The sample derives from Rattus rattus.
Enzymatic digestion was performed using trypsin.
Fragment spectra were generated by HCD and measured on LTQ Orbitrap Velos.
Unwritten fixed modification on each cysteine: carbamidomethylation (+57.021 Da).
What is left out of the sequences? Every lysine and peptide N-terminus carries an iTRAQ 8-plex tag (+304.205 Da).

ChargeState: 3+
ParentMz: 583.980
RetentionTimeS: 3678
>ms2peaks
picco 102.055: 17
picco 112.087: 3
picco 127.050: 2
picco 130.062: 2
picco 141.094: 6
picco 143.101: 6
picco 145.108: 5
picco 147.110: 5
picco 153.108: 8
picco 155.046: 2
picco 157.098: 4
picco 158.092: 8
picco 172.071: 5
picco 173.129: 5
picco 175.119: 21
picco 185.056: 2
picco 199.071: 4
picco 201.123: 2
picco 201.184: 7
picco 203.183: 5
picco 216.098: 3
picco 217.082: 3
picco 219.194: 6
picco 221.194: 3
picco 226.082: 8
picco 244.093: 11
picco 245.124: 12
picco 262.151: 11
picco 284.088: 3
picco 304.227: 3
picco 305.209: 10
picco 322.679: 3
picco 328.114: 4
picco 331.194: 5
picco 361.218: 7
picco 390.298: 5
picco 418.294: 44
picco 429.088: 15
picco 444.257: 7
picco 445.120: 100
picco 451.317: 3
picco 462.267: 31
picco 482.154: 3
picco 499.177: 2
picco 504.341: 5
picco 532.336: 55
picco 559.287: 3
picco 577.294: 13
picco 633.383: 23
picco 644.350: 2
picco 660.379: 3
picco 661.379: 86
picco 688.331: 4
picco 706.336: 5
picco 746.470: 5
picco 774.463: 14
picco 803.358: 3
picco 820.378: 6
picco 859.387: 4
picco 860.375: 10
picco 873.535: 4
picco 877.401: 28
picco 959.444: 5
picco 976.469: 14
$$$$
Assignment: LNEIVGNEDTVSR
P(correct): 99%
Formula: C66[13C]7H124N21[15N]O27
Cleavages seen: 12 of 12
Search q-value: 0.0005
From protein: Replication factor C subunit 2 (Rfc2, Q641W4)
Location: 42-54
Measured neutral mass: 1748.918 Da
Marked peaks:
175.119 y1+
262.151 y2+
361.218 y3+
462.267 y4+
577.294 y5+
706.336 y6+
820.378 y7+
877.401 y8+
976.469 y9+
418.294 b1+
532.336 b2+
661.379 b3+
774.463 b4+
873.535 b5+
158.092 y1-NH3+
245.124 y2-NH3+
444.257 y4-H2O+
559.287 y5-H2O+
688.331 y6-H2O+
803.358 y7-NH3+
859.387 y8-H2O+
860.375 y8-NH3+
959.444 y9-NH3+
644.350 b3-NH3+
390.298 a1+
504.341 a2+
633.383 a3+
746.470 a4+
157.098 internal-VG
172.071 internal-GN
173.129 internal-TV-CO
199.071 internal-DT-H2O
201.123 internal-TV
216.098 internal-NE-CO
217.082 internal-DT
226.082 internal-NE-H2O
244.093 internal-NE
102.055 Imm-E
112.087 Imm-R-NH3
305.209 whole tag